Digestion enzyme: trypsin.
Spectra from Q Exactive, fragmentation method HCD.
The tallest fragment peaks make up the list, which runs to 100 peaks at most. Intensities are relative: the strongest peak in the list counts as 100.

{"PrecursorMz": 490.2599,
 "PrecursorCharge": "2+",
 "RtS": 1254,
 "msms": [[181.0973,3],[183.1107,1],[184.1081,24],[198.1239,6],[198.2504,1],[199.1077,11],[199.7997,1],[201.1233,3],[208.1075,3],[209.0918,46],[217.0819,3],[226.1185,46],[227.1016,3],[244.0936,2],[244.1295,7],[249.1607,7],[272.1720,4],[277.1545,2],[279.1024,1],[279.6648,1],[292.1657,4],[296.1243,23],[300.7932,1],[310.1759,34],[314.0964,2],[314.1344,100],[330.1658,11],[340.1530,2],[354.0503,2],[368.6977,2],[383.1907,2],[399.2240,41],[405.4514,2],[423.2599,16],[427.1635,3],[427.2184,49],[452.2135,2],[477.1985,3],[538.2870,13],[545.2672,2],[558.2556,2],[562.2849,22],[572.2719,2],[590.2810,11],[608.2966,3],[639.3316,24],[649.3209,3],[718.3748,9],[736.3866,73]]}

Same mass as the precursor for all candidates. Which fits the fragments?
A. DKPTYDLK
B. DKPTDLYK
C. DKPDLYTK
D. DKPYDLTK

B (DKPTDLYK). b and y ions matched to peaks: 5 for A, 7 for B, 4 for C and 4 for D.

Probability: 99%
Labelled peaks:
- 310.1759: y2+
- 423.2599: y3+
- 538.2870: y4+
- 639.3316: y5+
- 736.3866: y6+
- 368.6977: y6++
- 244.1295: b2+
- 292.1657: y2-H2O+
- 718.3748: y6-H2O+
- 226.1185: b2-H2O+
- 227.1016: b2-NH3+
- 296.1243: int. PTD-H2O
- 314.1344: int. PTD
- 330.1658: int. TDL
- 427.2184: int. PTDL
- 590.2810: int. PTDLY